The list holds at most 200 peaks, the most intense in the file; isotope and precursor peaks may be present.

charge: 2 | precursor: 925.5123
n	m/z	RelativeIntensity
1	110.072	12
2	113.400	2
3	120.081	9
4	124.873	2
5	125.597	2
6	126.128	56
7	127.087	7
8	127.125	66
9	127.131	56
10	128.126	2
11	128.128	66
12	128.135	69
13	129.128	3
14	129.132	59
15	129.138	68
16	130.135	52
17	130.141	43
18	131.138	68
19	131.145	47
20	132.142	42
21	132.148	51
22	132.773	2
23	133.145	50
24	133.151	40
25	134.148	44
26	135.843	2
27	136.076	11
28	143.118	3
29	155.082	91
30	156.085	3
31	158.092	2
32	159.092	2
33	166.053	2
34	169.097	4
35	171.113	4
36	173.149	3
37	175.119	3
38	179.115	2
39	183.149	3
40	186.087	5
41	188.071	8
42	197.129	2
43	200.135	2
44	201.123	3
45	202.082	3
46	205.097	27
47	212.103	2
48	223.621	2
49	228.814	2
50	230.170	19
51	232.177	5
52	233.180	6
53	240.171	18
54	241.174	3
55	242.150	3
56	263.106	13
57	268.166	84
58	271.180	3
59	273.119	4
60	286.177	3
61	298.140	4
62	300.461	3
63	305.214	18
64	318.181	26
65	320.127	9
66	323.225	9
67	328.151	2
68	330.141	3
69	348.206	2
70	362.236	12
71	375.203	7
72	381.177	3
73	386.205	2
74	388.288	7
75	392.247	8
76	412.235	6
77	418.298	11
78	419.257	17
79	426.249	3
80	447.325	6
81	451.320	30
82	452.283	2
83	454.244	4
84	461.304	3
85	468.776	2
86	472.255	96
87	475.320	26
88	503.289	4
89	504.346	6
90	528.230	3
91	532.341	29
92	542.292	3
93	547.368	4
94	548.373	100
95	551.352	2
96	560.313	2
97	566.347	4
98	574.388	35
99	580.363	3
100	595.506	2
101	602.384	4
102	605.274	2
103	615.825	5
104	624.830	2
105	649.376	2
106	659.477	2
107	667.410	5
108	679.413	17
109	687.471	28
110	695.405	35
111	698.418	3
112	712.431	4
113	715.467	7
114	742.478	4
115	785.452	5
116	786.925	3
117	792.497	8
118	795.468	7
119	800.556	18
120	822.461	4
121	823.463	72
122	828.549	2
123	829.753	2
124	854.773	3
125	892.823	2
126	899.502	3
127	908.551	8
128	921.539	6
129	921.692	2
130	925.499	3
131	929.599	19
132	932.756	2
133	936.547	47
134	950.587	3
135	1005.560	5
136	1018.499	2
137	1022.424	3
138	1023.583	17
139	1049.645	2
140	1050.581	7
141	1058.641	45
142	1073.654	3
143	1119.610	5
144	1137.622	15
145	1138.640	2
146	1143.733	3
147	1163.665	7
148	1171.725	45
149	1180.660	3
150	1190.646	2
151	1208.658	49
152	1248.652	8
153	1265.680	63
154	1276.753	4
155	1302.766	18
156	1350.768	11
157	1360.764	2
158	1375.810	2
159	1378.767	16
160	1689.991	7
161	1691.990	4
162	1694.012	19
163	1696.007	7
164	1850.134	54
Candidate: [TMTpro]-NLYQISNAGIPGLW 99%
Chemical formula: C80[13C]7H133N19[15N]2O23
Theoretical neutral mass: 1849.0059 Da
Precursor error: +2.3 ppm
Matched intensity: 62%
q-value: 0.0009
Species: Python bivittatus
Specificity: one end was not made by the enzyme
Fragment matches: 205.097 [y1], 318.181 [y2], 375.203 [y3], 472.255 [y4], 419.257 [b1], 532.341 [b2], 695.405 [b3], 823.463 [b4], 936.547 [b5], 1023.583 [b6], 1137.622 [b7], 1208.658 [b8], 1265.680 [b9], 1378.767 [b10], 454.244 [y4-H2O], 1005.560 [b6-H2O], 1119.610 [b7-H2O], 1190.646 [b8-H2O], 1248.652 [b9-NH3], 1360.764 [b10-H2O], 504.346 [a2], 667.410 [a3], 795.468 [a4], 908.551 [a5], 1180.660 [a8], 1350.768 [a10], 242.150 [internal-AGI], 268.166 [internal-GIP], 273.119 [internal-SNA], 330.141 [internal-SNAG], 386.205 [internal-ISNA], 136.076 [imm(Y)], 159.092 [imm(W)], 305.214 [tag ion], 126.128 [reporter], 127.125 [reporter], 127.131 [reporter], 128.126 [reporter], 128.128 [reporter], 128.135 [reporter], 129.128 [reporter], 129.132 [reporter], 129.138 [reporter], 130.135 [reporter], 130.141 [reporter], 131.138 [reporter], 131.145 [reporter], 132.142 [reporter], 132.148 [reporter], 133.145 [reporter], 133.151 [reporter], 134.148 [reporter]

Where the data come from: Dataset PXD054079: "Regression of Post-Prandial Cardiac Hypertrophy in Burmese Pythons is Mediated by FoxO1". The sample analysed here came from Python bivittatus. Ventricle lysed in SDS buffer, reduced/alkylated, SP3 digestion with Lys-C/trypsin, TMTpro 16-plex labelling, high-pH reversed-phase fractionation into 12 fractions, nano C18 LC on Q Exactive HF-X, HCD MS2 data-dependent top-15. Sample details: material: heart ventricle tissue; mixed: pooled feeding timepoints (TMT multiplex). The enzyme used for digestion was trypsin. Data were collected on Q Exactive HF-X. The software merged each recognised isotope cluster into one peak at charge 1.